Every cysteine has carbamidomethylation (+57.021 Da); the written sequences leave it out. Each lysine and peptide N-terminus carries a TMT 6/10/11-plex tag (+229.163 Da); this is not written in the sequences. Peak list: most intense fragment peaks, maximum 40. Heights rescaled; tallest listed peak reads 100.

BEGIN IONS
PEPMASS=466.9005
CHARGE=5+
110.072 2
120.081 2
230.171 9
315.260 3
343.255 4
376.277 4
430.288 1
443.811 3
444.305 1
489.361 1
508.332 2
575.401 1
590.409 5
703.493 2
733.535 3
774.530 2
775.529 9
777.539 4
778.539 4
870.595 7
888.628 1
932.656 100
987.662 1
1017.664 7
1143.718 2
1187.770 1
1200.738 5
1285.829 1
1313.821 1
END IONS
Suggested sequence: ISVKEQGLFHKK (confidence 0.99)
Modified residues: only the fixed ones
Molecular formula: C97[13C]16H188N22[15N]4O25
Theoretical neutral mass: 2329.4657 Da
Precursor mass error: +0.2 ppm
Intensity explained: 30%
Bond coverage: 10 of 11
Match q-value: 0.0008
Protein: Intermembrane lipid transfer protein VPS13C (VPS13C, Q709C8)
Position in protein: 3689-3700
Organism: Homo sapiens
Observed mass: 2329.466 Da
Residues whose order the peaks leave open: V3-K4
Fragment matches:
230.17,intact tag
1017.66,y4
870.60,y3
1200.74,b7
376.28,y1
343.26,b1
733.54,y2
443.81,b4++
315.26,a1
508.33,b5++
120.08,immonium F
1143.72,b6
110.07,immonium H
1285.83,a8
1187.77,y6
430.29,b2
1313.82,b8

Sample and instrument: This one is from Homo sapiens. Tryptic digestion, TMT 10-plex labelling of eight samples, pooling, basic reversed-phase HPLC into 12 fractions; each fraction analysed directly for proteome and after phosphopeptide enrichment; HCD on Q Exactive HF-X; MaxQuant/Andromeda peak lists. Experimental condition: strain: iPSC line with NKX2-1 GFP and SFTPC tdTomato reporters; material: iPSC-derived alveolar epithelial type 2 cells; genotype: doxycycline-inducible KRAS G12D in AAVS1; extract: whole proteome; tmt mix: doxycycline vs vehicle. Protein cleavage by trypsin. The instrument in this experiment was Q Exactive HF-X. These are deconvoluted peaks, so an ion of higher charge, the precursor included, can appear at its 1+ m/z.